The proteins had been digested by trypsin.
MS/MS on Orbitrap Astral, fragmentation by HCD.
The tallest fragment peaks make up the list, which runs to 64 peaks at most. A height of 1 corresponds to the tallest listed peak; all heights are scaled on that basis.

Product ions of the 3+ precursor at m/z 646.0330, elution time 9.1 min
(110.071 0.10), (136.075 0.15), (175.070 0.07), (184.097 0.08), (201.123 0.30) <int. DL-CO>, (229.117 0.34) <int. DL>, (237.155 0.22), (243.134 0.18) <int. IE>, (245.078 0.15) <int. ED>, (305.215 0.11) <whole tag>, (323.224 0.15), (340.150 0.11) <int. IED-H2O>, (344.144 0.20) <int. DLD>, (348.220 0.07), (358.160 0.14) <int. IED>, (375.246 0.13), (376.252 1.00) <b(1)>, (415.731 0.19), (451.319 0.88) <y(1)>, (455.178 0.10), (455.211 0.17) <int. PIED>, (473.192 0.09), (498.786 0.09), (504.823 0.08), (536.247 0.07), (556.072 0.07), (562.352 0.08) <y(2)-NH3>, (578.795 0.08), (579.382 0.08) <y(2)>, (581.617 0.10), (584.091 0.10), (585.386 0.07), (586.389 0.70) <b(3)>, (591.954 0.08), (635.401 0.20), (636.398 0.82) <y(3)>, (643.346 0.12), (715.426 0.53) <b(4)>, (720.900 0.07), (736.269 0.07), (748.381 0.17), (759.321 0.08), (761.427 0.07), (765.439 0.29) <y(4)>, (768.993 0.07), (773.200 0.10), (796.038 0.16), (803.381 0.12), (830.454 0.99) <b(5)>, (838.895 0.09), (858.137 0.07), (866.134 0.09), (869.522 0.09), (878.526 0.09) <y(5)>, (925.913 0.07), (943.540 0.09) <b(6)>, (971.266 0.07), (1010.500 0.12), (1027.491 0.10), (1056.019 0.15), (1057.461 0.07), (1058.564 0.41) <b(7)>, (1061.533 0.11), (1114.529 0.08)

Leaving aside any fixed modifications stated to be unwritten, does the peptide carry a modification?
Yes, list a TMTpro tag on the N-terminus and a TMTpro tag on K12.

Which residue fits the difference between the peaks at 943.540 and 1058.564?
The difference is 115.024, which corresponds to aspartate (D), residue mass 115.027.

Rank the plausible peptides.
[TMTpro]-APIEDLDLEGQK[TMTpro] (99%)

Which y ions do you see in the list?
y1, y2, y3, y4 and y5.